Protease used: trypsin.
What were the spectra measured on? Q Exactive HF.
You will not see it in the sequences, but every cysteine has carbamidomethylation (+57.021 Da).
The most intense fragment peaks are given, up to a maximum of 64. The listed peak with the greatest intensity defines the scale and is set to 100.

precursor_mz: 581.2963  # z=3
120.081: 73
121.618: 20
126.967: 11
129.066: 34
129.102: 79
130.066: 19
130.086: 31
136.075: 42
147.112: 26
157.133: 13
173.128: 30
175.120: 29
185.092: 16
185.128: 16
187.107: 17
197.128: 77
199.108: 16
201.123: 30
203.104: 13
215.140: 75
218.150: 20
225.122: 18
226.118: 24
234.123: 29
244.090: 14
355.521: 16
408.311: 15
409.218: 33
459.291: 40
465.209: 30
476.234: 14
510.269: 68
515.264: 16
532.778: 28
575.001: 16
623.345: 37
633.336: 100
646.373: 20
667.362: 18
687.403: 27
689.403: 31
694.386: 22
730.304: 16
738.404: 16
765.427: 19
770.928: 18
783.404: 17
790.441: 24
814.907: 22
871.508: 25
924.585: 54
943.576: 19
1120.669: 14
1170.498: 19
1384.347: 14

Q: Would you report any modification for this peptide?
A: Yes. To be listed: oxidation on M3.

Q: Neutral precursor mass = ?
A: The expression (m/z − 1.00728) × 3 evaluates to 1740.867 Da.

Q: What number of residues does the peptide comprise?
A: Length: 16 residues.

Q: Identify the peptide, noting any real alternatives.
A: ISM(ox)EDAHAAILDLQAK - secure

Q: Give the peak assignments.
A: y1 +K at 147.112, y2 +A at 218.150, y4 +LQ at 459.291, y6 +LD at 687.403, y8 +AI at 871.508, y12^2 at 633.336, y15^2 +SM(ox)E at 814.907, b2 +IS at 201.123, y1-H2O at 129.102, y1-NH3 at 130.086, a2 at 173.128

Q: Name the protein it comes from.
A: Protein phosphatase 2C homolog 2 (ASPBRDRAFT_29204, A0A1L9UQQ7), residues 6 to 21.